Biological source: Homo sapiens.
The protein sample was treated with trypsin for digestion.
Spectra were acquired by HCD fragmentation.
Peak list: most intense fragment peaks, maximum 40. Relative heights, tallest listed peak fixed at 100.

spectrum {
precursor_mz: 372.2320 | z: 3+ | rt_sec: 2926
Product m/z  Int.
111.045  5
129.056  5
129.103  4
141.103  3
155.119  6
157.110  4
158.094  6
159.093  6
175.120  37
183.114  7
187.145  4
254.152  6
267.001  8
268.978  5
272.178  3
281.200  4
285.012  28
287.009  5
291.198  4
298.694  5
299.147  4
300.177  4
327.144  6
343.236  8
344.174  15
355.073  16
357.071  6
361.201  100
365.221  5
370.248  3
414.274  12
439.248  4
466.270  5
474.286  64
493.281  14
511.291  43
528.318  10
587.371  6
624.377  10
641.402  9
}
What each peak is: 175.120 -> y1 | 361.201 -> y2 | 474.286 -> y3 | 587.371 -> y4 | 343.236 -> b3 | 414.274 -> b4 | 528.318 -> b5 | 641.402 -> b6 | 157.110 -> y1-18 | 158.094 -> y1-17 | 344.174 -> y2-17 | 511.291 -> b5-17 | 624.377 -> b6-17 | 159.093 -> W immonium
Rank 1: KTLANILWR - near certain
Modified residues: none
Calculated monoisotopic mass: 1113.6659 Da
Intensity explained: 66%
Order not shown by the fragments: K1-L3